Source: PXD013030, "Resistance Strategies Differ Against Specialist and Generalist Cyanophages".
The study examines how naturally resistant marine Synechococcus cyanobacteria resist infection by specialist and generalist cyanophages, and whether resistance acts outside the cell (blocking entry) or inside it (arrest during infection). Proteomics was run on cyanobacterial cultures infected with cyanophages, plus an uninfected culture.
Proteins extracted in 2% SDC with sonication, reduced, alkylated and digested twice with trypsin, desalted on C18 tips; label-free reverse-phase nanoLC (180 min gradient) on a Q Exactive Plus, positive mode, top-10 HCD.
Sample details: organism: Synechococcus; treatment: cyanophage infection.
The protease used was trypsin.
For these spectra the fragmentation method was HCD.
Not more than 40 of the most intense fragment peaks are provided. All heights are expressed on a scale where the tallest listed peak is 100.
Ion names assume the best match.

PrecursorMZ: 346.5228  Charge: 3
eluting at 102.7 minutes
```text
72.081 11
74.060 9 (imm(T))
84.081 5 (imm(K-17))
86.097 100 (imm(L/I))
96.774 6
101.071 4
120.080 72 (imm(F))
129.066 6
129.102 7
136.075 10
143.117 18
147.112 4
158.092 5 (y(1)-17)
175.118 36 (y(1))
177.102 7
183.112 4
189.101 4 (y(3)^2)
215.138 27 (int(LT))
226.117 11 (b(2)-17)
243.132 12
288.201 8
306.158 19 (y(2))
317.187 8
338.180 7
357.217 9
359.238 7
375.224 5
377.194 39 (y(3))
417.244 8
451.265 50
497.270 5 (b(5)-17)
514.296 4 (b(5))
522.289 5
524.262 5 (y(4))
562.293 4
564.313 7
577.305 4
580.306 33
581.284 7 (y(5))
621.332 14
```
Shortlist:
1. [Carbamidomethyl]-GKLTGFAMR	0.45
2. GK[Carbamidomethyl]LTGFAMR	0.25
3. none of these	0.30
Localization is not certain.
Measured neutral mass: 1036.547 Da